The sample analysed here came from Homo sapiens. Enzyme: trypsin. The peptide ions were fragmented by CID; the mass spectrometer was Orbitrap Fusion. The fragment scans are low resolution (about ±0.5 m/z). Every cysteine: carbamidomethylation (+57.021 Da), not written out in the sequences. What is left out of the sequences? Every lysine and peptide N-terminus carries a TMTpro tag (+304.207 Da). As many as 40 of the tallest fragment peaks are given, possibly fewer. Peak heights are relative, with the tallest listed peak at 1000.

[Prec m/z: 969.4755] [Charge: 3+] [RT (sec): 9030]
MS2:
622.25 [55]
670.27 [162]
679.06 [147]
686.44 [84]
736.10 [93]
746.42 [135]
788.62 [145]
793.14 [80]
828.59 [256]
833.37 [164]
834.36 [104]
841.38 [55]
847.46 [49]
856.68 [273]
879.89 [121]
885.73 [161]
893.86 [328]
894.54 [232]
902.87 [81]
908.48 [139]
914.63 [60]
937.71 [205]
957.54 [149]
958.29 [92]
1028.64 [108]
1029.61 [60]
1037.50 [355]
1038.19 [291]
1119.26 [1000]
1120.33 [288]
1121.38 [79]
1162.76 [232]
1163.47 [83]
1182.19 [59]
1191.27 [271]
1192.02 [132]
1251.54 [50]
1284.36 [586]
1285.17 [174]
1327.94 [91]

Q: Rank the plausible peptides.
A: KEDDFLNNAMSSLYSGWSSF
Confidence in the match: 99%

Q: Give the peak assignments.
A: b14++ at 1119.26, b17++ at 1284.36, b13++ at 1037.50, b10++ at 893.86, b16++ at 1191.27, b9++ at 828.59, b15++ at 1162.76, b11++ at 937.71, y7 at 833.37, y6 at 670.27, b6++ at 679.06, b13-H2O++ at 1028.64, y7 M+1 at 834.36, b7++ at 736.10, b18++ at 1327.94, b8++ at 793.14, b16-H2O++ at 1182.19, b5++ at 622.25, y11 at 1251.54

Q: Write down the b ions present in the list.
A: b5, b6, b7, b8, b9, b10, b11, b13, b14, b15, b16, b17 and b18.

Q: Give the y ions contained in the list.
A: y6, y7 and y11.